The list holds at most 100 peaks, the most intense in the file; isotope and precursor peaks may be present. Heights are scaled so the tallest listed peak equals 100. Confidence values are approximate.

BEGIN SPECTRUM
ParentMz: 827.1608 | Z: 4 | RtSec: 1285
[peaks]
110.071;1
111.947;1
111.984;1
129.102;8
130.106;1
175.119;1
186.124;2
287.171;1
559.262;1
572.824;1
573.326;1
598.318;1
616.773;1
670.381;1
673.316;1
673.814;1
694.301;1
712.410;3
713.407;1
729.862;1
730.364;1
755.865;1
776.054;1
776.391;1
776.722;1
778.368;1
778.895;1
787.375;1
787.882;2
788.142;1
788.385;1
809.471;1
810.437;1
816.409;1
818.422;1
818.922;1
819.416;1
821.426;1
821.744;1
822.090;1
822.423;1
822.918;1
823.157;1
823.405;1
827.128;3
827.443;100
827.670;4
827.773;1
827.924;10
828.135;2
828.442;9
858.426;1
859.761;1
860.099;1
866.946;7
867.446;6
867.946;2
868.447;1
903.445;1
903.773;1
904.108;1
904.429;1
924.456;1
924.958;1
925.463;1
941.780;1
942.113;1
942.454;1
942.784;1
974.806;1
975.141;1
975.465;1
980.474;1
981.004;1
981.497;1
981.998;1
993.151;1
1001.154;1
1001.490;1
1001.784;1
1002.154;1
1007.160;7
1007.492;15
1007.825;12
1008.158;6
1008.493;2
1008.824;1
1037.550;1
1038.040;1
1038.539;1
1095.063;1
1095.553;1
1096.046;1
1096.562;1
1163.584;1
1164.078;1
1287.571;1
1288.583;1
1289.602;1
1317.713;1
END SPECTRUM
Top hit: TGKPVDMGGHHDLLDPSSTTDSTLVTPSQRR
Probability: 0.99
Competing matches: none
Modifications: none
Calculated monoisotopic mass: 3304.6106 Da
Precursor error: +1.1 ppm
Matched intensity: 36%
Source protein: D-alanyl-D-alanine dipeptidase (Amuc_1627, B2UM03)
Observed mass: 3304.614 Da
Order not fixed by the main ion series: T1-K3, S17-D21, S22-R30
Assigned peaks:
  1007.492 y28+++ iso1
  1007.825 y28+++ iso2
  1007.160 y28+++
  866.946 y16++
  1008.158 y28+++ iso3
  867.446 y16++ iso1
  867.946 y16++ iso2
  787.882 b15++ iso1
  787.375 b15++
  818.922 y15++ iso1
  942.113 y26+++ iso1
  287.171 b3+
  788.385 b15++ iso2
  903.773 y25+++ iso1
  572.824 y10++
  818.422 y15++
  1095.063 y20++
  904.108 y25+++ iso2
  981.497 y18++ iso1
  942.454 y26+++ iso2
  924.456 y17++
  821.744 y22+++
  822.918 p-NH3++++
  975.141 y27+++ iso1
  903.445 y25+++
  924.958 y17++ iso1
  573.326 y10++ iso1
  776.391 y21+++ iso1
  1037.550 y19++
  868.447 y16++ iso3
  941.780 y26+++
  981.004 y18++
  730.364 y20+++
  819.416 y15++ iso2
  776.054 y21+++
  925.463 y17++ iso2
  616.773 b12++
  175.119 y1+
  1164.078 y21++ iso1
  1163.584 y21++
  776.722 y21+++ iso2
  598.318 b6+
  942.784 y26+++ iso3
  559.262 b11++
  980.474 b10+
  673.316 b13++
  673.814 b13++ iso1
  110.071 immonium H
  778.368 b15-H2O++
  974.806 y27+++
  729.862 b14++
  859.761 y24+++
  860.099 y24+++ iso1
  981.998 y18++ iso2
  858.426 y16-NH3++

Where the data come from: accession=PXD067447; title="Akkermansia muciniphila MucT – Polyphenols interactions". Organism: Akkermansia muciniphila ATCC BAA-835. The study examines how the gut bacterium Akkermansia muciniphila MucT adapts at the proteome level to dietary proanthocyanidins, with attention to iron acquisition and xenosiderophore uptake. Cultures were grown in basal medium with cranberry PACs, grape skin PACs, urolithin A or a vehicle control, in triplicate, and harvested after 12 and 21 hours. Experimental condition: strain: MucT (ATCC BAA-835); material: cells; medium: basal medium; treatment: vehicle control; time: 12 h. Enzymatic digestion was performed using trypsin. The fragmentation method was HCD, and the measurements were made on Orbitrap Exploris 480.